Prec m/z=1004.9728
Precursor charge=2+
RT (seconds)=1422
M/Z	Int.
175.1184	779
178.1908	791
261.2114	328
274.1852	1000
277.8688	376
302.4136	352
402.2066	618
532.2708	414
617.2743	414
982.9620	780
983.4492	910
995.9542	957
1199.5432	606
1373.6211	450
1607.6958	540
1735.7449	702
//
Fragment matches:
| m/z | ion |
|---|---|
| 274.19 | y2 |
| 995.95 | precursor-H2O^2+ |
| 175.12 | y1 |
| 1735.74 | b19 |
| 402.21 | b4 |
| 1199.54 | y13 |
| 532.27 | y4 |
Assignment: TGSRPSSHGGGGPAAAEEEVR 90%
Modifications: none | Formula: C80H129N29O32 | Explained intensity: 51% | Protein match: Diacylglycerol O-acyltransferase 1 (DGAT1, O75907) | Protein positions: 12-32 | Species: Homo sapiens | Order not fixed by the main ion series: T1-R4, P5-H8, G9-E17

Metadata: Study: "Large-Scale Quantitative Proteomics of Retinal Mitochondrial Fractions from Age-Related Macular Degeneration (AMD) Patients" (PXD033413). Material from Homo sapiens was analysed. Conditions of this sample: material: retinal pigment epithelium, organelle-enriched fraction; clinical group: early AMD (Minnesota Grading System stage 2). The sample was digested using trypsin. Analysis was carried out on Orbitrap Fusion Lumos.